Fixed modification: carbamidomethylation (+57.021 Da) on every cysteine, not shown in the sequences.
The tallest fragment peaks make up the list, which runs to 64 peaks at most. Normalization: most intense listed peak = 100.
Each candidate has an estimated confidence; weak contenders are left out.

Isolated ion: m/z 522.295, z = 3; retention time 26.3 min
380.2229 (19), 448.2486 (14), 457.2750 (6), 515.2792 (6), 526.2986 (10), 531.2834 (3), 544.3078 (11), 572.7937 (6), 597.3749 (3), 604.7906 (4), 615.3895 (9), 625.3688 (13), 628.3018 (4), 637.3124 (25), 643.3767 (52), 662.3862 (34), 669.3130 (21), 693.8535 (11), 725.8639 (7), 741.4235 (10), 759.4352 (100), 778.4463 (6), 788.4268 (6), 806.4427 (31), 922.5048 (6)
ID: KTGGISVYPLTSSVR
How sure: high
Molecular formula: C69H117N19O22; Matched intensity: 77%; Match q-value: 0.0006; Residues whose order the peaks leave open: K1-I5, L10-T11, S12-R15
Fragment ions:
380.2229 19 y7(2+)
448.2486 14 y4
457.2750 6 b5
515.2792 6 unassigned
526.2986 10 b6-H2O
531.2834 3 y5-H2O
544.3078 11 b6
572.7937 6 unassigned
597.3749 3 unassigned
604.7906 4 unassigned
615.3895 9 unassigned
625.3688 13 b7-H2O
628.3018 4 unassigned
637.3124 25 unassigned
643.3767 52 b7
662.3862 34 y6
669.3130 21 unassigned
693.8535 11 unassigned
725.8639 7 unassigned
741.4235 10 y7-H2O
759.4352 100 y7
778.4463 6 a8
788.4268 6 b8-H2O
806.4427 31 b8
922.5048 6 y8

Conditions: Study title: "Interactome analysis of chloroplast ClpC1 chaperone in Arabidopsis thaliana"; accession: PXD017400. Derived from Arabidopsis thaliana. Sample details: material: rosette leaf, StrepTactin affinity eluate. Peptides were produced with trypsin as the protease. The experiment used Q Exactive as its mass spectrometer.